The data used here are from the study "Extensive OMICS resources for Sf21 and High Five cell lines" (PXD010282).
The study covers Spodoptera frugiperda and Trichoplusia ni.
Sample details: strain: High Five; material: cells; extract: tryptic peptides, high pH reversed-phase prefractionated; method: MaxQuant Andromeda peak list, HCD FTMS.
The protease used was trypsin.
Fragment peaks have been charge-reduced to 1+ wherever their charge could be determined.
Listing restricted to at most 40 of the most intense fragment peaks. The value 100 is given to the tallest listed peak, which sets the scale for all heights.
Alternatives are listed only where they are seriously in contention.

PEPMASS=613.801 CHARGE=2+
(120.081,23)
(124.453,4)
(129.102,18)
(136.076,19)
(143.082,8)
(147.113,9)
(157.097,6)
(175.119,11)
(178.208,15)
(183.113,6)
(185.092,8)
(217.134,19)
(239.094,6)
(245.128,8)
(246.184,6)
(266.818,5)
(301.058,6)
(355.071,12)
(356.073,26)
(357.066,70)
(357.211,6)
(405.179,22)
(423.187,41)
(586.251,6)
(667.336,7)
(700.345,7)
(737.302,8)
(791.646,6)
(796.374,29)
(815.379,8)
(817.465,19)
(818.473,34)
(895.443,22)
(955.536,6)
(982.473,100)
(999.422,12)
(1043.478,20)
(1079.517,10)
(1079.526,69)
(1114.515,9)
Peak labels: 147.113 is y(1) +K, 246.184 is y(2) +V, 667.336 is y(5) +YEE, 796.374 is y(6) +E, 895.443 is y(7) +V, 982.473 is y(8) +S, 1079.526 is y(9) +P, 245.128 is b(2) +FP, 129.102 is y(1)-H2O, 357.211 is y(3)-H2O, 217.134 is a(2), 157.097 is int PS-CO, 185.092 is int PS, 120.081 is imm F, 136.076 is imm Y
Possible peptides:
1. FPSVEYEEVK (prob. 99%)
Modified residues: none | Chemical formula: C57H83N11O19 | Matched intensity: 48% | Backbone bonds with an ion: 7 of 9 | Measured neutral mass: 1225.587 Da | Order not fixed by the main ion series: Y6-E8